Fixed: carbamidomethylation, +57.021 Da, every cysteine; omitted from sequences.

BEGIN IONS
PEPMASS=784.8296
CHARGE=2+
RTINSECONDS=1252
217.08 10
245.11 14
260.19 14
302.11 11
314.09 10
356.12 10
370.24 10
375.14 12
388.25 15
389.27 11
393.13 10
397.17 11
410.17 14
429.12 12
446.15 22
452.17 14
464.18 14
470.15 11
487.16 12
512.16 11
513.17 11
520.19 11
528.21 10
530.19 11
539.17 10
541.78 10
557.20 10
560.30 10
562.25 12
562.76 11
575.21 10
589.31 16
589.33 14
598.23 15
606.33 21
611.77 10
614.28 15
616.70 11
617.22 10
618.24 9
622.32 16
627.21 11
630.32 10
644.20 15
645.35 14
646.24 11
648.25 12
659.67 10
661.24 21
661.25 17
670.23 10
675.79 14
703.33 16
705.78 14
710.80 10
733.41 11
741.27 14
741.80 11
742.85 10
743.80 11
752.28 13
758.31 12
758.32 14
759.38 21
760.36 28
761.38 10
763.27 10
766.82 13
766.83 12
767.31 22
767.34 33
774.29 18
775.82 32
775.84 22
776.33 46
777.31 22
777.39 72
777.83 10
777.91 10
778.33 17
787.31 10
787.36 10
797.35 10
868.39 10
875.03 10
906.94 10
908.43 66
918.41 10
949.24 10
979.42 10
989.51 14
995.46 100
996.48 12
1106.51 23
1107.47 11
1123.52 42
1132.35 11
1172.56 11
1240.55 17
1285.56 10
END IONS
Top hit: SNEDQSMGNW[Dioxidation]QIK
Posterior probability: 90%
Lower-ranked matches: nothing close
Elemental formula: C63H97N19O26S
Share of listed intensity explained: 31%
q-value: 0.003
Protein match: Prelamin-A/C (LMNA, P02545)
Measured neutral mass: 1567.645 Da
Order not shown by the fragments: S1-D4, G8-N9, W10-Q11, I12-K13
Fragment annotation: y2 (260.19) | y4 (606.33) | y6 (777.39) | y7 (908.43) | y8 (995.46) | y9 (1123.52) | b4 (446.15) | b6 (661.24) | y5-NH3 (703.33) | y6-NH3 (760.36) | y11-NH3(2+) (675.79) | b4-NH3 (429.12) | parent-H2O(2+) (775.84) | parent-NH3(2+) (776.33)

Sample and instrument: Material from Homo sapiens was analysed. Tissue ground under liquid nitrogen, lysed, TCA precipitated, trypsin digested; phosphopeptides enriched by IMAC; nanoElute reversed-phase gradient, timsTOF Pro in PASEF mode. Conditions of this sample: material: esophagogastric junction tissue. Digestion was done with trypsin.